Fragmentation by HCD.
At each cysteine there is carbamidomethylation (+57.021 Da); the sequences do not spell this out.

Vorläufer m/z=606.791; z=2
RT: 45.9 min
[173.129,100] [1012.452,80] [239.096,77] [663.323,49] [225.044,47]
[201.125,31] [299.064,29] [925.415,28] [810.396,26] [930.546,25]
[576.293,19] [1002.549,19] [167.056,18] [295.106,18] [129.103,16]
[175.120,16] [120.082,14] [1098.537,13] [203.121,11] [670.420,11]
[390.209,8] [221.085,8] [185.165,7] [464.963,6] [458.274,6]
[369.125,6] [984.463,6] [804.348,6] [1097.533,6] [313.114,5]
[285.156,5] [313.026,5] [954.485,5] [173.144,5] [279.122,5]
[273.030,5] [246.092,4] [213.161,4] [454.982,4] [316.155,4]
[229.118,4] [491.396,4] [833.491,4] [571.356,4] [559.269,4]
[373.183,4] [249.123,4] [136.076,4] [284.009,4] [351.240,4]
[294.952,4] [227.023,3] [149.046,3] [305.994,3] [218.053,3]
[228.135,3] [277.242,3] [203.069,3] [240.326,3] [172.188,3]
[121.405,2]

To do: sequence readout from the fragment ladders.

Precursor (2+) at m/z 606.791: neutral mass 1211.567 Da.

Beginning at water plus a proton (19.018), read the y ions from the C-terminus:
y1 175.120: +156.102 = R
y3 390.209: +215.089 = a gap that fits N + T, or Q + S (order open)
y4 576.293: +186.084 = W
y5 663.323: +87.030 = S
y6 810.396: +147.073 = F
y7 925.415: +115.019 = D
y8 1012.452: +87.037 = S
From the end of the y ladder to the whole peptide (MH+): 200.12 = a gap that fits L/I + S, or T + V (order open)

From these steps alone: <gap 200.12>SDFSW<gap 215.089>R.

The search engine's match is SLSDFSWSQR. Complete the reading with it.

200.12 Da is SL, whose residues add up to 200.116.
215.089 Da is SQ, whose residues add up to 215.091.
Whole peptide: calculated 1211.557 Da, measured 1211.567.

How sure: 99%
What each peak is: y_1+ = 175.120, y_3+ = 390.209, y_4+ = 576.293, y_5+ = 663.323, y_6+ = 810.396, y_7+ = 925.415, y_8+ = 1012.452, b_2+ = 201.125, y_3-NH3+ = 373.183, y_4-NH3+ = 559.269, a_2+ = 173.129, immonium F = 120.082